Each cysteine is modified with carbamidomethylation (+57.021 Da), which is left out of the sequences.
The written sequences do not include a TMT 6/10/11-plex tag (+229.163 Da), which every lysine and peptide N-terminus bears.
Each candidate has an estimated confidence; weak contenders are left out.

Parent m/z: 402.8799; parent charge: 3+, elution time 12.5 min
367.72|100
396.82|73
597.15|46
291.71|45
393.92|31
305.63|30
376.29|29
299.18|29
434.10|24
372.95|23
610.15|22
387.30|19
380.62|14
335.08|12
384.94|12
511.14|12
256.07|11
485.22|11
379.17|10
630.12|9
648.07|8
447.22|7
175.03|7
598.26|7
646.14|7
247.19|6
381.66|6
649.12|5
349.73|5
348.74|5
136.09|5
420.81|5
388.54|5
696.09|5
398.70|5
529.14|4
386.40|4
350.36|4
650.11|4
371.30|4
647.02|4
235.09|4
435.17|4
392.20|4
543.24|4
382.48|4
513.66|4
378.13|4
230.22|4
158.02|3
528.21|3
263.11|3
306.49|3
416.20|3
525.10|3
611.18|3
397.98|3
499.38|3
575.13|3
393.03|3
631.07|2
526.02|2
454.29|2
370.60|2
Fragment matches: 175.03 (y1 +R); 335.08 (y2 +C); 434.10 (y3 +V); 597.15 (y4 +Y); 299.18 (y4++); 511.14 (b3 +HSG); 256.07 (b3++); 610.15 (b4 +V); 305.63 (b4++); 387.30 (b5++ +Y); 158.02 (y1-NH3); 396.82 (precursor-H2O+++); 435.17 (y3 13C); 598.26 (y4 13C); 611.18 (b4 13C)
First choice: HSGVYVCR
Confidence: 99%
Competing matches: nothing close
PTMs: only the fixed ones
Theoretical neutral mass: 1205.6178 Da
Matched intensity: 40%
Cleavages seen: 5 of 7
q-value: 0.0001
Species: Mus musculus
Residues whose order the peaks leave open: H1-G3

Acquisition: The sample analysed here came from Mus musculus. Enzyme: trypsin. Fragmentation was carried out by CID. Fragments were measured at unit resolution, so match them within 0.5 m/z.